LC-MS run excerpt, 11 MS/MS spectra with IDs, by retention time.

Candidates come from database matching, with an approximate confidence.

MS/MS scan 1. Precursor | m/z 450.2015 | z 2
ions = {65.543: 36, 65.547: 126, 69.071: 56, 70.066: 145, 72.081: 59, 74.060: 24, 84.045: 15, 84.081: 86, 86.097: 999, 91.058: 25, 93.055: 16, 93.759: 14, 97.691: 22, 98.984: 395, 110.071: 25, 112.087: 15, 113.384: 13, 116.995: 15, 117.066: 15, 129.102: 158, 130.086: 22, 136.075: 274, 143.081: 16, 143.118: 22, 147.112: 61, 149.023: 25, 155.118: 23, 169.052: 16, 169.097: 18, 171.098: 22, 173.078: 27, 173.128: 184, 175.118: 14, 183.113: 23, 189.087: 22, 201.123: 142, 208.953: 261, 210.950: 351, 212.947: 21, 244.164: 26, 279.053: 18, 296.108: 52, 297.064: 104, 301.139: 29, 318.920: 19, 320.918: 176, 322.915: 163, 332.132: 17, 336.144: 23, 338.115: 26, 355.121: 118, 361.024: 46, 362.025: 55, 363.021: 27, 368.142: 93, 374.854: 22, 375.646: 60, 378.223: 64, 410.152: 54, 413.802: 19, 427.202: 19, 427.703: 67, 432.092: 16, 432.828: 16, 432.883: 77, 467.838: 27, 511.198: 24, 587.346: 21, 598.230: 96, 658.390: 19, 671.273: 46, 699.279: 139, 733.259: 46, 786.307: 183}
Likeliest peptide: ISTSTNC[+45.9877]K
Certainty: 90%
Next best: none close
Marked peaks: 74.060 imm T; 84.081 imm K-NH3; 86.097 imm L/I; 129.102 y1-H2O; 130.086 y1-NH3; 147.112 y1; 173.128 a2; 183.113 b2-H2O; 201.123 b2; 296.108 y2; 410.152 y3; 511.198 y4; 598.230 y5; 699.279 y6; 786.307 y7

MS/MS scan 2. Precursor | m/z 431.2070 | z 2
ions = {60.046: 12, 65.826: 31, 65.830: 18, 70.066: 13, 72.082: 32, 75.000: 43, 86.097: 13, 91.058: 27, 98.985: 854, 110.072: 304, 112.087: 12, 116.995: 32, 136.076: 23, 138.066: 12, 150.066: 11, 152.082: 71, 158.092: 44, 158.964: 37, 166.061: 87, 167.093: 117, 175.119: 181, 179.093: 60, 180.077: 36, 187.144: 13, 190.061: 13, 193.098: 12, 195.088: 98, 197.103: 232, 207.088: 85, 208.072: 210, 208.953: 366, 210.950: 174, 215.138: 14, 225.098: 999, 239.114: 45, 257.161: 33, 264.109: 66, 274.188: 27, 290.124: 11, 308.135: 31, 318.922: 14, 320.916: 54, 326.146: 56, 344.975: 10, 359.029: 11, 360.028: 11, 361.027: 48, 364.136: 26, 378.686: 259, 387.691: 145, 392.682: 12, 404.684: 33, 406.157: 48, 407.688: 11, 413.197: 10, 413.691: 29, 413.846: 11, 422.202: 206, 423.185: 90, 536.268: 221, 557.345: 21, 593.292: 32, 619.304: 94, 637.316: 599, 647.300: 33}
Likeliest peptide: SHTLC[+45.9877]VR
Certainty: 90%
Next best: none close
Marked peaks: 60.046 a1; 72.082 imm V; 86.097 imm L/I; 110.072 imm H; 112.087 imm R-NH3; 158.092 y1-NH3; 175.119 y1; 187.144 TL-CO internal; 197.103 a2; 207.088 b2-H2O; 215.138 TL internal; 225.098 b2; 239.114 HT internal; 257.161 y2-NH3; 274.188 y2; 308.135 b3-H2O; 326.146 b3; 364.136 TLC[+45.9877] internal; 378.686 y6-H2O++; 387.691 y6++; 406.157 y3-NH3; 422.202 precursor-H2O++; 423.185 y3; 536.268 y4; 619.304 y5-H2O; 637.316 y5

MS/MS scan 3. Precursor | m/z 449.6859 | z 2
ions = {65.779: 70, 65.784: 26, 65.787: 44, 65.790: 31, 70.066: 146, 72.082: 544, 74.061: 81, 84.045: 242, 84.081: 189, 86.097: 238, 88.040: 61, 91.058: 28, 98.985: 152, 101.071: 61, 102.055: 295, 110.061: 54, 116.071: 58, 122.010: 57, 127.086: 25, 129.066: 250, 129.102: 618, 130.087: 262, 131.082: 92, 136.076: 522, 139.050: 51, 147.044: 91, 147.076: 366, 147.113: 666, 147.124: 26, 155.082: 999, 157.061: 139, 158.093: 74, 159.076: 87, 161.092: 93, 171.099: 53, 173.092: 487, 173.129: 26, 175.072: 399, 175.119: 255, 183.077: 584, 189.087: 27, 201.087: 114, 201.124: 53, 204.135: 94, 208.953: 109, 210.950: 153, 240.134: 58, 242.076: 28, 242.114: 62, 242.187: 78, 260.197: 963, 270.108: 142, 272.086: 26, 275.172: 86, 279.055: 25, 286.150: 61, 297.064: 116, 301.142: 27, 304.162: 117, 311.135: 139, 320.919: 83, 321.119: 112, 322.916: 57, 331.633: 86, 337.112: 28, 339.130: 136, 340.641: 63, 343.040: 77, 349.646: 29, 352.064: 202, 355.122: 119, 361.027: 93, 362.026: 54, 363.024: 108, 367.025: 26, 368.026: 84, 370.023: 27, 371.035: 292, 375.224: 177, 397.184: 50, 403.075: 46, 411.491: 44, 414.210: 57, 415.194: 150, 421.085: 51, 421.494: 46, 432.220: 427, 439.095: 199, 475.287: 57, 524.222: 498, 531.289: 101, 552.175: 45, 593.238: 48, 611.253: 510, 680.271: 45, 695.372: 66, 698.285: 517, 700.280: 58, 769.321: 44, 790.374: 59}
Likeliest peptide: EASSC[+45.9877]DLK
Certainty: 90%
Next best: none close
Marked peaks: 84.045 imm E-H2O; 84.081 imm K-NH3; 86.097 imm L/I; 88.040 imm D; 102.055 a1; 129.102 y1-H2O; 130.087 y1-NH3; 147.113 y1; 173.092 a2; 183.077 b2-H2O; 201.087 b2; 242.187 y2-H2O; 260.197 y2; 270.108 b3-H2O; 340.641 y6-H2O++; 349.646 y6++; 352.064 SC[+45.9877]D internal; 375.224 y3; 439.095 SSC[+45.9877]D internal; 524.222 y4; 593.238 y5-H2O; 611.253 y5; 680.271 y6-H2O; 698.285 y6; 769.321 y7

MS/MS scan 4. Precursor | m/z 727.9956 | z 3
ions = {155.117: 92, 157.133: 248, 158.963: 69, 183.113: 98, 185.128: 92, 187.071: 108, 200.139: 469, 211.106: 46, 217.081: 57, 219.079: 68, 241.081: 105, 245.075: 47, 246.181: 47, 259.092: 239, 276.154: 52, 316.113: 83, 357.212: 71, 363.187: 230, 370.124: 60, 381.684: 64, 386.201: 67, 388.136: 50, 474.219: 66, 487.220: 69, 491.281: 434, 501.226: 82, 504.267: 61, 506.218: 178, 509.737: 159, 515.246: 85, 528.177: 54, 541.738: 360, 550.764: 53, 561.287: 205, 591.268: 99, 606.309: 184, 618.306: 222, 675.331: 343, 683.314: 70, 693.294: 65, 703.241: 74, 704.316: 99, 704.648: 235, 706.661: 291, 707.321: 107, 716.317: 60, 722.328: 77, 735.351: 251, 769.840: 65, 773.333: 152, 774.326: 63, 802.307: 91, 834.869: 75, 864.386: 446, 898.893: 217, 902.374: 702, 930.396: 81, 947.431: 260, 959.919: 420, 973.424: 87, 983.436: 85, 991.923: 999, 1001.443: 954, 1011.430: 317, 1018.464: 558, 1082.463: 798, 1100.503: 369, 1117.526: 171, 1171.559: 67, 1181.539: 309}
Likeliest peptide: AKGEEEEEVVAM[Oxidation]EEDKSEK
Certainty: 99%
Next best: none close
Modifications: oxidation on M12 | Cleavages seen: 16 of 18 | Taxon: Arabidopsis thaliana
Marked peaks: 183.113 b2-NH3; 187.071 GE internal; 200.139 b2; 217.081 SE internal; 219.079 AM[Oxidation] internal; 241.081 EE-H2O internal; 245.075 ED internal; 259.092 EE internal; 276.154 y2; 316.113 GEE internal; 363.187 y3; 370.124 EEE-H2O internal; 386.201 b4; 388.136 EEE internal; 474.219 y8-CH4SO++; 491.281 y4; 501.226 b9++; 506.218 y8++; 509.737 y9-CH4SO++; 515.246 b5; 541.738 y9++; 550.764 b10++; 591.268 y10++; 606.309 y5; 704.316 y18+++; 704.648 y18+++ iso1; 706.661 precursor-CH4SO+++; 722.328 precursor-NH3+++; 735.351 y6; 769.840 y13++; 773.333 b7; 864.386 y7; 898.893 y15++; 902.374 b8; 947.431 y8-CH4SO; 959.919 y17-CH4SO++; 983.436 b9-H2O; 991.923 y17++; 1001.443 b9; 1011.430 y8; 1018.464 y9-CH4SO; 1082.463 y9; 1100.503 b10; 1171.559 b11; 1181.539 y10

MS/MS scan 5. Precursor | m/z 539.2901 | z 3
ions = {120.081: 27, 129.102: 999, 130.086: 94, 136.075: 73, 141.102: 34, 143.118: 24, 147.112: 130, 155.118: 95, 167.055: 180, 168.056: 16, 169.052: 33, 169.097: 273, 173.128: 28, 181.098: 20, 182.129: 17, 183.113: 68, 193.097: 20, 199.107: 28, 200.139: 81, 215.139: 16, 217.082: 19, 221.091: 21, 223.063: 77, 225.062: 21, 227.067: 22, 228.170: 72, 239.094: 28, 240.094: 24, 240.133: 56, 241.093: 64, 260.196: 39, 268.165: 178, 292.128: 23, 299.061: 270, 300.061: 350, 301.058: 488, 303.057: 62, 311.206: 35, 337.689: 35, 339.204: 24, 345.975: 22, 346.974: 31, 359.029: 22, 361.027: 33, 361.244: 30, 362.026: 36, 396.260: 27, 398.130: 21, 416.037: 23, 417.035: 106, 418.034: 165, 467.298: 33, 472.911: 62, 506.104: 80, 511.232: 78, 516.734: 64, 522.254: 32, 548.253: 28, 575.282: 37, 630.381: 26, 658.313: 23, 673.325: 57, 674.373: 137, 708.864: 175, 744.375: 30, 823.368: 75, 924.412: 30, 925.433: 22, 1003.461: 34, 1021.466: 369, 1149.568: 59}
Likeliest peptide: KAPAVKPTC[+45.9877]PTDTLK
Certainty: 90%
Next best: none close
Taxon: Arabidopsis thaliana
Marked peaks: 129.102 y1-H2O; 130.086 y1-NH3; 147.112 y1; 182.129 b2-H2O; 183.113 b2-NH3; 200.139 b2; 240.133 APA internal; 260.196 y2; 268.165 PAV internal; 337.689 y6++; 339.204 APAV internal; 361.244 y3; 396.260 PAVK internal; 467.298 b5; 472.911 y13+++; 511.232 y9++; 575.282 y10++; 674.373 y6; 708.864 y13++; 744.375 y14++; 823.368 y7; 924.412 y8; 1003.461 y9-H2O; 1021.466 y9; 1149.568 y10

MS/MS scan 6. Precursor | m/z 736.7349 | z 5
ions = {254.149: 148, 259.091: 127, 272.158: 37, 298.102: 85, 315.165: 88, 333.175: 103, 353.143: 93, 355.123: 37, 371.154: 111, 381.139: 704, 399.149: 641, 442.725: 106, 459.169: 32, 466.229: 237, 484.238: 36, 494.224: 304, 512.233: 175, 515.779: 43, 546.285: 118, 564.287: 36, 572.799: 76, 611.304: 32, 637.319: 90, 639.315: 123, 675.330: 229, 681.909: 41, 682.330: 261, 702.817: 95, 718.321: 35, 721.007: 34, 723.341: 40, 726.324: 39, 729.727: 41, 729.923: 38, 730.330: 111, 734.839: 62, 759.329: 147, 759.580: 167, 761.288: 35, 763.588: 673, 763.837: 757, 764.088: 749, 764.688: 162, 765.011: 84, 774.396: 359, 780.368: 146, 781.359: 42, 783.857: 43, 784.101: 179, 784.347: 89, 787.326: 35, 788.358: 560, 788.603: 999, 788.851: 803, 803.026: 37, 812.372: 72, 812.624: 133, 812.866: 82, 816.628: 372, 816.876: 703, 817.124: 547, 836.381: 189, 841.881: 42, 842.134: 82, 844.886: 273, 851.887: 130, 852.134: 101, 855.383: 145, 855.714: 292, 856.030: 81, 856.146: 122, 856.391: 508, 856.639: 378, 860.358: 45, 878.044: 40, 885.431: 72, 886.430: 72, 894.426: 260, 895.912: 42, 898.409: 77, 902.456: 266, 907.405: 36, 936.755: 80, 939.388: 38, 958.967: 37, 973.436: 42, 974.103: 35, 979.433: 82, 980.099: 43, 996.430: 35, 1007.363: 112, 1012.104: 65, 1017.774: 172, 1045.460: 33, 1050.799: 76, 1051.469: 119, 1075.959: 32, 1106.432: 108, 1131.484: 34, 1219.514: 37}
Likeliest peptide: EEGTLVDEDKGTDMDEKVENGDENKQVENVEGK
Certainty: 99%
Next best: none close
Modifications: none | Cleavages seen: 20 of 32
Marked peaks: 254.149 GTL-H2O internal; 259.091 b2; 272.158 GTL internal; 298.102 b3-H2O; 315.165 y3-H2O; 333.175 y3; 399.149 b4-H2O; 442.725 y8-H2O++; 459.169 VDED internal; 512.233 b5-H2O; 515.779 y9++; 546.285 y5; 564.287 y10-NH3++; 572.799 y10++; 611.304 b6-H2O; 637.319 y11++; 639.315 y17+++; 675.330 y6; 682.330 y18+++; 723.341 y13++; 726.324 b7-H2O; 774.396 y7; 780.368 y14++; 836.381 y22+++; 844.886 y15++; 855.383 y23+++; 855.714 y23+++ iso1; 885.431 y8-NH3; 886.430 y8-NH3 iso1; 894.426 y16++; 902.456 y8; 979.433 y26+++; 996.430 b18++; 1017.774 y27+++; 1045.460 b28+++; 1050.799 y28+++

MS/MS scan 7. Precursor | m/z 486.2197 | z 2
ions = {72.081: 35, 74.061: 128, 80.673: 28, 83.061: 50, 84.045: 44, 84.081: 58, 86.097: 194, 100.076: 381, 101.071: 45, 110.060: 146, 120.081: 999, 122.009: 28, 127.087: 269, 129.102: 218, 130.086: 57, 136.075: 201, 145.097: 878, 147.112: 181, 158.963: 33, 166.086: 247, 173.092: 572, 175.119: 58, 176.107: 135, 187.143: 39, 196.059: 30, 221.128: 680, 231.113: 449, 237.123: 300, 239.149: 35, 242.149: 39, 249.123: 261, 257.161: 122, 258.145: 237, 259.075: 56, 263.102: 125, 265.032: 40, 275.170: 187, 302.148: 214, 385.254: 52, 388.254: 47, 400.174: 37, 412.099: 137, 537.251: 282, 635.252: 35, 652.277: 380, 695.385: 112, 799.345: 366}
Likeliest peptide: ATFDC[+45.9877]LQK
Certainty: 90%
Next best: none close
Marked peaks: 74.061 imm T; 84.045 imm Q-NH3; 84.081 imm K-NH3; 86.097 imm L/I; 101.071 imm Q; 120.081 imm F; 129.102 y1-H2O; 130.086 y1-NH3; 145.097 a2; 147.112 y1; 173.092 b2; 221.128 TF-CO internal; 231.113 TF-H2O internal; 242.149 LQ internal; 249.123 TF internal; 257.161 y2-H2O; 258.145 y2-NH3; 263.102 FD internal; 265.032 DC[+45.9877] internal; 275.170 y2; 302.148 b3-H2O; 388.254 y3; 400.174 y6++; 412.099 FDC[+45.9877] internal; 537.251 y4; 635.252 y5-NH3; 652.277 y5; 799.345 y6

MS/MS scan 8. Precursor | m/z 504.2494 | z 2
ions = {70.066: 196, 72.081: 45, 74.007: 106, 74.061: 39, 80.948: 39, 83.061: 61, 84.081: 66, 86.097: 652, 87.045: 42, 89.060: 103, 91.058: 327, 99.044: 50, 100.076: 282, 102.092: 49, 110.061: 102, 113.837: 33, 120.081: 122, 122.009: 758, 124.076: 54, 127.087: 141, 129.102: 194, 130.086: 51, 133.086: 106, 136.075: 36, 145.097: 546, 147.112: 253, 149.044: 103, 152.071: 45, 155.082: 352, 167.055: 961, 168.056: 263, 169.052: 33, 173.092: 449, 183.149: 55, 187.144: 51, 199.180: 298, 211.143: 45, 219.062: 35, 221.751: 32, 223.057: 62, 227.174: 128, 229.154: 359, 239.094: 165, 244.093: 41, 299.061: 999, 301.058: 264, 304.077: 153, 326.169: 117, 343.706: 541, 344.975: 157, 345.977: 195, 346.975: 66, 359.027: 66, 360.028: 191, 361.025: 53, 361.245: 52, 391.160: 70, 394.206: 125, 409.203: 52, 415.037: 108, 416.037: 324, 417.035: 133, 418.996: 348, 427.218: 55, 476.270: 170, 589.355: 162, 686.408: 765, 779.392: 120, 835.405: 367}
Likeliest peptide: ATC[+45.9877]PIDTLK
Certainty: 90%
Next best: none close
Marked peaks: 70.066 imm P; 74.061 imm T; 84.081 imm K-NH3; 86.097 imm L/I; 129.102 y1-H2O; 130.086 y1-NH3; 145.097 a2; 147.112 y1; 155.082 b2-H2O; 173.092 b2; 304.077 b3-H2O; 326.169 PID internal; 343.706 y6++; 361.245 y3; 409.203 y7-H2O++; 427.218 PIDT internal; 476.270 y4; 589.355 y5; 686.408 y6; 835.405 y7

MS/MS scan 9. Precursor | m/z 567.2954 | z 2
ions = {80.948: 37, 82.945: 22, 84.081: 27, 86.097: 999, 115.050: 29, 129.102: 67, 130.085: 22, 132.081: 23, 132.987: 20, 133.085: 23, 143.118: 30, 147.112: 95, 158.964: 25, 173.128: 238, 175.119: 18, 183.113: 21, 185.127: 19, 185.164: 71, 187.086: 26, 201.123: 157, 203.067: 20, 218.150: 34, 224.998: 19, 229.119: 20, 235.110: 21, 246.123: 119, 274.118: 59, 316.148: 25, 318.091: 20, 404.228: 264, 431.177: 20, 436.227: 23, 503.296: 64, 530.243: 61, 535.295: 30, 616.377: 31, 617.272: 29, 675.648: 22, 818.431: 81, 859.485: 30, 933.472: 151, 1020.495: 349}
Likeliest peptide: ISDSDLVWAK
Certainty: 99%
Next best: none close
Modifications: none | Cleavages seen: 8 of 9
Marked peaks: 84.081 imm K-NH3; 86.097 imm L/I; 129.102 y1-H2O; 130.085 y1-NH3; 147.112 y1; 173.128 a2; 183.113 b2-H2O; 201.123 b2; 203.067 SD internal; 218.150 y2; 229.119 DL internal; 316.148 b3; 318.091 DSD internal; 404.228 y3; 431.177 DSDL internal; 503.296 y4; 616.377 y5; 818.431 y7; 933.472 y8; 1020.495 y9

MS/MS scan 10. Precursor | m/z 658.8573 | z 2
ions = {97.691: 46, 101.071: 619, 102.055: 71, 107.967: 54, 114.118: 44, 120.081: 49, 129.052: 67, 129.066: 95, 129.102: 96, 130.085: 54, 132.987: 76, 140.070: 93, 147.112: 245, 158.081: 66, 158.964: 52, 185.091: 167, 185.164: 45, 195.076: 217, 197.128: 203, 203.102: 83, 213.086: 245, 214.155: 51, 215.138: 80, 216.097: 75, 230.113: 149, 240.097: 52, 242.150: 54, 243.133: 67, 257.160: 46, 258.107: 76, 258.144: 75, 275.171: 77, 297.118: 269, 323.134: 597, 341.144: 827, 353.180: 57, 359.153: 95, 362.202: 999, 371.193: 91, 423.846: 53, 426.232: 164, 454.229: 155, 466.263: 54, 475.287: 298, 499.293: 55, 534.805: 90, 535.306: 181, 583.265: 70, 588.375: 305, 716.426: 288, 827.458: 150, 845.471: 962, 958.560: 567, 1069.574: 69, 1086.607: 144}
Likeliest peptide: ETQIEQLISQK
Certainty: 99%
Next best: none close
Modifications: none | Cleavages seen: 9 of 10
Marked peaks: 101.071 imm Q; 102.055 a1; 129.102 y1-H2O; 130.085 y1-NH3; 147.112 y1; 203.102 a2; 213.086 b2-H2O; 214.155 QI-CO internal; 215.138 IE-CO internal; 216.097 SQ internal; 230.113 TQ internal; 240.097 EQ-H2O internal; 242.150 QI internal; 243.133 IE internal; 257.160 y2-H2O; 258.107 EQ internal; 258.144 y2-NH3; 275.171 y2; 341.144 b3-H2O; 353.180 QIE-H2O internal; 359.153 b3; 362.202 y3; 371.193 QIE internal; 454.229 b4-H2O; 475.287 y4; 534.805 y9-H2O++; 535.306 y9-NH3++; 583.265 b5-H2O; 588.375 y5; 716.426 y6; 827.458 y7-H2O; 845.471 y7; 958.560 y8; 1069.574 y9-NH3; 1086.607 y9

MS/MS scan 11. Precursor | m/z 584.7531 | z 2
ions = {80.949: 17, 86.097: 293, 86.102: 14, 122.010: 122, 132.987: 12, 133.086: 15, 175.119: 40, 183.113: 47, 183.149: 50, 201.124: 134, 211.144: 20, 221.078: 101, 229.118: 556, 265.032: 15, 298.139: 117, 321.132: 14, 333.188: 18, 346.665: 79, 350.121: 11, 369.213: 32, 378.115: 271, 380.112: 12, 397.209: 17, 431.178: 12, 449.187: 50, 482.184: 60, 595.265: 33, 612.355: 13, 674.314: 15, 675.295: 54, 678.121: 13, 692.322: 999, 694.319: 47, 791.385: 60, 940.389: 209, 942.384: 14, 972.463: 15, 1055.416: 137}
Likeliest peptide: IDC[+45.9877]VPLC[+45.9877]GTR
Certainty: 90%
Next best: none close
Marked peaks: 86.097 imm L/I; 175.119 y1; 183.149 PL-CO internal; 201.124 a2; 211.144 PL internal; 229.118 b2; 265.032 DC[+45.9877] internal; 298.139 y5++; 333.188 y3; 346.665 y6++; 350.121 a3; 378.115 b3; 482.184 y4; 595.265 y5; 674.314 y6-H2O; 675.295 y6-NH3; 692.322 y6; 791.385 y7; 940.389 y8; 1055.416 y9

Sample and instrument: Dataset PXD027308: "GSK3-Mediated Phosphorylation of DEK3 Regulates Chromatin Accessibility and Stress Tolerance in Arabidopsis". Organism of origin: Arabidopsis thaliana. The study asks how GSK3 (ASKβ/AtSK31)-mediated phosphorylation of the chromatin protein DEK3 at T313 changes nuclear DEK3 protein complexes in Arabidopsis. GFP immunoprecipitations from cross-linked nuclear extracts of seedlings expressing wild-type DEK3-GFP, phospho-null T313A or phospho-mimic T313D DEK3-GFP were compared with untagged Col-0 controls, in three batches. Sample conditions: material: seedling nuclei; time: 10 days old; genotype: DEK3 T313A-GFP (phospho-null); treatment: GFP immunoprecipitation; extract: anti-GFP pull-down of cross-linked nuclear extract. The sample was digested using trypsin. Fragmentation: HCD; instrument: Q Exactive.